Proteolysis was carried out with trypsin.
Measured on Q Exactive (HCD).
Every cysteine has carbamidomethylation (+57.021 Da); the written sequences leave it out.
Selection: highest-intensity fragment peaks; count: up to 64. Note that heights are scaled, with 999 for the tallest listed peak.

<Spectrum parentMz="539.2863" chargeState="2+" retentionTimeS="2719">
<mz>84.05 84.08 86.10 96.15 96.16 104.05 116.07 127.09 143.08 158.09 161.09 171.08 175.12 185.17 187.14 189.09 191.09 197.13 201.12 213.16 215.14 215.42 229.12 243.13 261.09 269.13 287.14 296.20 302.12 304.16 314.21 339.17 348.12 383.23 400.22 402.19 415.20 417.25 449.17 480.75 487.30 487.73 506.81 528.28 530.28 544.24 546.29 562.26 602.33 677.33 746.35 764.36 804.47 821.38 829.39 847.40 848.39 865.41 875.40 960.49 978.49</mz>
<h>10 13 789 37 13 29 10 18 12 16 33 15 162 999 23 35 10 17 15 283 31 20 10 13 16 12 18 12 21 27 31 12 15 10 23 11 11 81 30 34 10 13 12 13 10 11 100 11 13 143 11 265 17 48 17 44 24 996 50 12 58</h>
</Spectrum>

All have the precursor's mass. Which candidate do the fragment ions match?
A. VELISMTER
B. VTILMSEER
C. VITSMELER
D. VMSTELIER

The answer is C, VITSMELER. Matches among the b and y ions: 4 for A, 6 for B, 11 for C and 4 for D.

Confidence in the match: 99%
Explained peaks:
- E-H2O immonium, 84.05
- L/I immonium, 86.10
- M immonium, 104.05
- y1-NH3, 158.09
- internal-TS-CO, 161.09
- internal-TS-H2O, 171.08
- y1, 175.12
- a2, 185.17
- internal-IT-CO, 187.14
- internal-TS, 189.09
- internal-IT-H2O, 197.13
- b2, 213.16
- internal-IT, 215.14
- internal-EL, 243.13
- internal-ME, 261.09
- y2-NH3, 287.14
- b3-H2O, 296.20
- y2, 304.16
- b3, 314.21
- y5^2+, 339.17
- internal-SME, 348.12
- b4-H2O, 383.23
- y3-NH3, 400.22
- y3, 417.25
- internal-TSME, 449.17
- y8-H2O^2+, 480.75
- y4-H2O, 528.28
- prec-H2O^2+, 530.28
- y4, 546.29
- y5, 677.33
- y6-H2O, 746.35
- y6, 764.36
- y7-H2O, 847.40
- y7-NH3, 848.39
- y7, 865.41
- y8-H2O, 960.49
- y8, 978.49